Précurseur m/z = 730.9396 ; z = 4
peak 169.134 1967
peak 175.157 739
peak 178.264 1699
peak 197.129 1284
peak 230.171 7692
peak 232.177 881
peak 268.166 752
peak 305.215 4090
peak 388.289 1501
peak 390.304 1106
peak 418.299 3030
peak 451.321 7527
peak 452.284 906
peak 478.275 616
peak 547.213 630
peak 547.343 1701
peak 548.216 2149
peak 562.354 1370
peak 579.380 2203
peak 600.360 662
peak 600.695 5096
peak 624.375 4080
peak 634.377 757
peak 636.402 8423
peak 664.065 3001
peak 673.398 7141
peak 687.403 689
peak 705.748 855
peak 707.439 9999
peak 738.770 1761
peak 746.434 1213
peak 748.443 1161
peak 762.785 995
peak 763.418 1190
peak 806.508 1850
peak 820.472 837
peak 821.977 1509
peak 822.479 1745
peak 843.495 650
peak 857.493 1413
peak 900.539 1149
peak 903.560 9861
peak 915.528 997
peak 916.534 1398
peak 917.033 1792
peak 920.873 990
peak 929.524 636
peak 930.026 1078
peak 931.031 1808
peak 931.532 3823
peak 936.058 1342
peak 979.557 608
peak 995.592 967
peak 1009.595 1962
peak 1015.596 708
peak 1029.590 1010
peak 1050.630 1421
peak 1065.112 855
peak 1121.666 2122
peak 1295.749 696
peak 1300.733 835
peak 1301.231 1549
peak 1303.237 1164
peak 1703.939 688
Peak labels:
451.321 y1+
579.380 y2+
636.402 y3+
707.439 y4+
806.508 y5+
903.560 y6+
452.284 y6++
1050.630 y7+
1121.666 y8+
418.299 b1+
547.343 b2+
634.377 b3+
763.418 b4+
562.354 b7+++
900.539 b8++
600.695 b8+++
936.058 b9++
624.375 b9+++
1009.595 b10++
673.398 b10+++
705.748 b11+++
738.770 b12+++
390.304 a1+
169.134 int. PV-CO
197.129 int. PV
268.166 int. PVA
305.215 tag ion
Assignment: (tmtpro)-IESEK(tmtpro)GK(tmtpro)DAFPVAGQK(tmtpro) (99%)
Formula: C107[13C]28H222N24[15N]8O37
Precursor mass error: +4.0 ppm
Bonds covered: 13 of 15
From protein: UV excision repair protein RAD23 homolog B (Rad23b, P54728)
Residues whose order the peaks leave open: K5-K7

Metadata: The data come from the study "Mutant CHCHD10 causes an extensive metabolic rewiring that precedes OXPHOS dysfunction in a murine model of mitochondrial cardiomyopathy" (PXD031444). organism=Mus musculus. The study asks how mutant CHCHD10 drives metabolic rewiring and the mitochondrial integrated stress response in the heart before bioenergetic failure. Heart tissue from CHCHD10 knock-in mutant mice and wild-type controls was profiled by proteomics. Recorded for this sample: material: heart. Protease used: trypsin. Spectra were recorded on Orbitrap Fusion Lumos using HCD fragmentation.